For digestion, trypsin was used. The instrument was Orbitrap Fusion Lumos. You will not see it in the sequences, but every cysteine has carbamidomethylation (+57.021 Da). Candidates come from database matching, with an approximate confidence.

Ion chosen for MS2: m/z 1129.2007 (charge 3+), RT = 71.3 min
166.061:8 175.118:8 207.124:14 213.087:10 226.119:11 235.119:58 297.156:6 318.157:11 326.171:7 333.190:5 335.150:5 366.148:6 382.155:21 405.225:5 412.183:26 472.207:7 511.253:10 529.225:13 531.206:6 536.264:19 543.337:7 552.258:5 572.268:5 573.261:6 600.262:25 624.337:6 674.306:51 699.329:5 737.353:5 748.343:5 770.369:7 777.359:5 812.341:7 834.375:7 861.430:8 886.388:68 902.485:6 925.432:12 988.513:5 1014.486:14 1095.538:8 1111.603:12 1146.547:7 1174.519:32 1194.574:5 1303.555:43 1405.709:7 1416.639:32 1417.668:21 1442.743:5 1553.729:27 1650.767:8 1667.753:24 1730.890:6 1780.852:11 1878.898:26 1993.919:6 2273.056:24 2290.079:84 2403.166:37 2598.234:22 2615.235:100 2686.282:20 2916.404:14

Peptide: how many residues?
The peptide has 29 residues.

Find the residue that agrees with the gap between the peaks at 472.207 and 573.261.
A gap of 101.054 fits threonine (T), residue mass 101.048.

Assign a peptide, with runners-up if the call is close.
AVPHM(+15.99)FAPDIPQADVINHLECKPDTTHCR
Confidence: confident, 99%

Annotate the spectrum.
175.12,y1+ +R
335.15,y2+ +C
472.21,y3+ +H
573.26,y4+ +T
674.31,y5+ +T
886.39,y7+ +PD
1014.49,y8+ +K
1174.52,y9+ +C
1303.56,y10+ +E
1416.64,y11+ +L
777.36,y12++ +H
1667.75,y13+ +N
834.38,y13++
1780.85,y14+ +I
1417.67,y24++
405.23,b4+
552.26,b5+ +M(+15.99)
699.33,b6+ +F
770.37,b7+ +A
1095.54,b10+ +PDI
2273.06,y19-H2O+
2598.23,y22-H2O+
297.16,int PQA
326.17,int PDI
366.15,int M(+15.99)FA
382.16,int PHM(+15.99)
412.18,int PQAD
511.25,int PQADV
529.23,int PHM(+15.99)F
600.26,int PHM(+15.99)FA
624.34,int PQADVI

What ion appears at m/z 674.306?
Identity of m/z 674.306: y5+ - the last 5 residues (TTHCR), charge 1+.

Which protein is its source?
Uncharacterized protein (g.25157, A0A1B6EMT4, Cuerna arida), residues 61 to 89.

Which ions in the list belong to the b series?
b4, b5, b6, b7 and b10.